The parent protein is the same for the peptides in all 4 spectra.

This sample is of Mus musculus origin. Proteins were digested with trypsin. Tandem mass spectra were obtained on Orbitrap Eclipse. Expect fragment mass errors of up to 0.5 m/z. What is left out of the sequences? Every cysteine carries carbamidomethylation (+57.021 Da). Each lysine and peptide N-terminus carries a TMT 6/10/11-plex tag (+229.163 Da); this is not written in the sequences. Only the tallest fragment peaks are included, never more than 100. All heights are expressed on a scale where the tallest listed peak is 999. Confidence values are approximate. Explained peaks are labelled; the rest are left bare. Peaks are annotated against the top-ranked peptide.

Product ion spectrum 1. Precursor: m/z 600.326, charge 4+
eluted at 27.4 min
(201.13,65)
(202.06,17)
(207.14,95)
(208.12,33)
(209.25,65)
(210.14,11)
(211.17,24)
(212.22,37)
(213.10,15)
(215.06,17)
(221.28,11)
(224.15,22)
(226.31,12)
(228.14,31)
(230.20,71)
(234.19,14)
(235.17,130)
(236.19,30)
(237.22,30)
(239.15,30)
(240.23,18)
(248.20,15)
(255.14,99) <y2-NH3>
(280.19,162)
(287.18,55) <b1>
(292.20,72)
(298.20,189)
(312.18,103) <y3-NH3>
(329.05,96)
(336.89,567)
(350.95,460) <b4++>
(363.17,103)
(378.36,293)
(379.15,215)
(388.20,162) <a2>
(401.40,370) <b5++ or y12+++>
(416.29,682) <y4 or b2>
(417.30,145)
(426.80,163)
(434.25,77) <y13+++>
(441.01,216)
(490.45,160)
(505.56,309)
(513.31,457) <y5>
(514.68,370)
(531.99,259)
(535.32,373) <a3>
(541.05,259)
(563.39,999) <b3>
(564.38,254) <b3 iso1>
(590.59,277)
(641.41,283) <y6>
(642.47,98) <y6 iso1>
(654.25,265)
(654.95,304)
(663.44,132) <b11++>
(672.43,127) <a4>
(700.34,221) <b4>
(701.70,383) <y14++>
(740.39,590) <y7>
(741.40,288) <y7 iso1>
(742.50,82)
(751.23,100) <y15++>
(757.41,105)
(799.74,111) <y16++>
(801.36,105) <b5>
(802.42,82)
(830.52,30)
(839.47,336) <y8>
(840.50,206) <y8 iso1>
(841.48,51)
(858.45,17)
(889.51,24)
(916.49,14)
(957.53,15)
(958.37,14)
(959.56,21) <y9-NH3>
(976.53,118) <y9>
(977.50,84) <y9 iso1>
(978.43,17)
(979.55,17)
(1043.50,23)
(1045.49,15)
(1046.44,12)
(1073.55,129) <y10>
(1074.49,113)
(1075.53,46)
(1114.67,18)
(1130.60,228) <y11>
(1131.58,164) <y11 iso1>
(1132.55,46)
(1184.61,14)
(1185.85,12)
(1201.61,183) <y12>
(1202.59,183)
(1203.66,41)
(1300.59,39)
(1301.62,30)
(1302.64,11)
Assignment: GEFHTPVTVAGPHVVQPSGPR
Estimated confidence: firm, 99%

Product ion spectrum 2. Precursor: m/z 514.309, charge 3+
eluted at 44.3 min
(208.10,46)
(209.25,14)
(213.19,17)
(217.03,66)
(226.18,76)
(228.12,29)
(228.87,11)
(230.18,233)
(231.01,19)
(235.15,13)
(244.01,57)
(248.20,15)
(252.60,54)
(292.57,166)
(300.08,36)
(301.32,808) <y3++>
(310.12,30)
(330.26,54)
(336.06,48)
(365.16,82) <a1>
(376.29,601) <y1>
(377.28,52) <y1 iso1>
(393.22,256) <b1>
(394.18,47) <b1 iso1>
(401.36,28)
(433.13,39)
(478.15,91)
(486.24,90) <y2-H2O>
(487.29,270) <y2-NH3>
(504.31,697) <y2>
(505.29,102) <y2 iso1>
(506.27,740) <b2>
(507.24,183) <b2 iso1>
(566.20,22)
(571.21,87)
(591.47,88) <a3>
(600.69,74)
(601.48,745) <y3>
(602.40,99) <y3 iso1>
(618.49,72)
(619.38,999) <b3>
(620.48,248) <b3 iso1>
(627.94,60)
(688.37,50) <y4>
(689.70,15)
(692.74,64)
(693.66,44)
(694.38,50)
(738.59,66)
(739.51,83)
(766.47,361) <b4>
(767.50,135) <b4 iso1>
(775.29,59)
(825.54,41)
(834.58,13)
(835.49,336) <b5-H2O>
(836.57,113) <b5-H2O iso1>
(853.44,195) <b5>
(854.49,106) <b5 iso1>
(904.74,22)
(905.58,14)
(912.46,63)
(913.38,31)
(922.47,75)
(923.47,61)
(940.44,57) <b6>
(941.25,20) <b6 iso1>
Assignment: YLLFSSPQK
Estimated confidence: firm, 99%

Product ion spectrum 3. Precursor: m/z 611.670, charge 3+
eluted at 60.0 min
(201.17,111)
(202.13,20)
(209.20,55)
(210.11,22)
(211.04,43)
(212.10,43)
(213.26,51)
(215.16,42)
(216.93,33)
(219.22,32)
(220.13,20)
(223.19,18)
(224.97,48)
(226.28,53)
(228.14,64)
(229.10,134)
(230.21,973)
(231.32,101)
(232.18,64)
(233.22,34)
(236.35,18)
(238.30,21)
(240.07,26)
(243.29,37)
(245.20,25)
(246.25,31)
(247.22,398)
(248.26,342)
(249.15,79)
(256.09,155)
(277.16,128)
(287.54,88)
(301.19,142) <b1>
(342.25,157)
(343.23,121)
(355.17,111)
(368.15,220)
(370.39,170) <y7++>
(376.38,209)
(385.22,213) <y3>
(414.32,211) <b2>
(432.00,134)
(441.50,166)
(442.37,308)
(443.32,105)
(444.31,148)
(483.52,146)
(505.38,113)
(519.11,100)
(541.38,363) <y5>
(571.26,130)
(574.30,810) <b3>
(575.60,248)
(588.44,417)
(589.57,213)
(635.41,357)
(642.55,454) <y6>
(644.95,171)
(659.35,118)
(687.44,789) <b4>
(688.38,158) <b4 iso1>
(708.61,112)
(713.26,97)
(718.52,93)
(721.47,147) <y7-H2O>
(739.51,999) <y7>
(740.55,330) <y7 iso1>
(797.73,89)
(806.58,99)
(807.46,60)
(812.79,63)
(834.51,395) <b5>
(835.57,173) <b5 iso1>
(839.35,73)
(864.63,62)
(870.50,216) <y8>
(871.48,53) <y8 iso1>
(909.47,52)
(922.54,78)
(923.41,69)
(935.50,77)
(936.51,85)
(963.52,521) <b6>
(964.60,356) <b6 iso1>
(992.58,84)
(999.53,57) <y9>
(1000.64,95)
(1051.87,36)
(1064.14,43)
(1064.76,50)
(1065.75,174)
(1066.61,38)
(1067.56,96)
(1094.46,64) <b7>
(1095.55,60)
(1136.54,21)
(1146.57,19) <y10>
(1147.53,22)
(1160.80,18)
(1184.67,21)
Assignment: ALCLFEMPTGVPLR
Estimated confidence: firm, 99%

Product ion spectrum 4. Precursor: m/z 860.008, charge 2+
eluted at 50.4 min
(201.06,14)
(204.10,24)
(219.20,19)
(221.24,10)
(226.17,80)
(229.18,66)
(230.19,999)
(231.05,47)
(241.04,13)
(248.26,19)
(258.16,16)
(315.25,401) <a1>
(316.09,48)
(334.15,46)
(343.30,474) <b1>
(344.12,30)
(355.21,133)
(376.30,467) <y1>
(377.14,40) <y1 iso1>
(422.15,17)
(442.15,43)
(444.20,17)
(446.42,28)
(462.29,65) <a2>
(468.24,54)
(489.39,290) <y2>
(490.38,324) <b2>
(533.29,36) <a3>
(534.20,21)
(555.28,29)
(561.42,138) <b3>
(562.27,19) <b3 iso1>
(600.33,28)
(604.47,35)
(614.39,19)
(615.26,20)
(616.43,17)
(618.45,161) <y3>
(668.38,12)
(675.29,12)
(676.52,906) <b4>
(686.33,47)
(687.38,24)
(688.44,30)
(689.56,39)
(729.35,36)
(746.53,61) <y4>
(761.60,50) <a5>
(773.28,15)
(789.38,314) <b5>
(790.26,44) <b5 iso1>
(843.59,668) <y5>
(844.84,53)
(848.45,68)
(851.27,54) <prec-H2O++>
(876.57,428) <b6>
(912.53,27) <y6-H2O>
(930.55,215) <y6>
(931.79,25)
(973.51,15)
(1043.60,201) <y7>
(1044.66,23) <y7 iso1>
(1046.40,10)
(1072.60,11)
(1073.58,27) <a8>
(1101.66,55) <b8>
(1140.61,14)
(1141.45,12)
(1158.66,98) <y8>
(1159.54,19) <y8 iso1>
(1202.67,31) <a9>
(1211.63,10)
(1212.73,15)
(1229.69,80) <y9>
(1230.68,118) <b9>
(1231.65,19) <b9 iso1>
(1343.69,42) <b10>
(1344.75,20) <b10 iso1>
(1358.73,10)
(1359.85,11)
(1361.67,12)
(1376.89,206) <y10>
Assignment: IFADLSPQEIK
Estimated confidence: firm, 99%

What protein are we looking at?
Diamine oxidase [copper-containing] (Aoc1, Q8JZQ5).

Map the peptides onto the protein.
IFADLSPQEIK (32-42), GEFHTPVTVAGPHVVQPSGPR (289-309), ALCLFEMPTGVPLR (415-428), YLLFSSPQK (576-584).

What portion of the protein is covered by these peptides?
55 out of 751 residues (7%).